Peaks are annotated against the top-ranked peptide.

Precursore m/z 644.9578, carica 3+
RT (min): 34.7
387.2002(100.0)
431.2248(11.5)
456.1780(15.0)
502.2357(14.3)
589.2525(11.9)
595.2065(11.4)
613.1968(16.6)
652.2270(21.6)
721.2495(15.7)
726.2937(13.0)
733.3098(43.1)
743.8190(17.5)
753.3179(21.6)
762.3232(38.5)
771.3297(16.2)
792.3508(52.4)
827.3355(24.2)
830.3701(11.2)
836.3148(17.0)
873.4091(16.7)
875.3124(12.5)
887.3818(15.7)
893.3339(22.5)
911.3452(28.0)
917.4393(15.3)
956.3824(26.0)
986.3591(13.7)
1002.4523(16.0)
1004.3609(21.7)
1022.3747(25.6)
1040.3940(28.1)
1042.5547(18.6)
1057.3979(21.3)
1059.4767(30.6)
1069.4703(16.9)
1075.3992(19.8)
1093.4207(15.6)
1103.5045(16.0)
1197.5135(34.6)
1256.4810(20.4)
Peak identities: 387.2002: y3 | 589.2525: y5 | 733.3098: y7 | 830.3701: y8 | 887.3818: y9 | 1040.3940: y10 | 1103.5045: b10 | 1022.3747: y10-18 | 1093.4207: y11-18 | 1256.4810: y12-18
Proposed peptide: AYLPTLYAEGPSGSDPDR plus an aluminium ion in place of three protons (+23.958 Da), site not determined (about even, 40%)
Observed mass: 1931.852 Da

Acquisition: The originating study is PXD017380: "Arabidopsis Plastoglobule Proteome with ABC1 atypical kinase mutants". Sample origin: Arabidopsis thaliana. Conditions of this sample: strain: Col-0; time: 2.5 weeks growth; medium: soil, 16 hour photoperiod. Digestion protease: trypsin. Acquired on Q Exactive.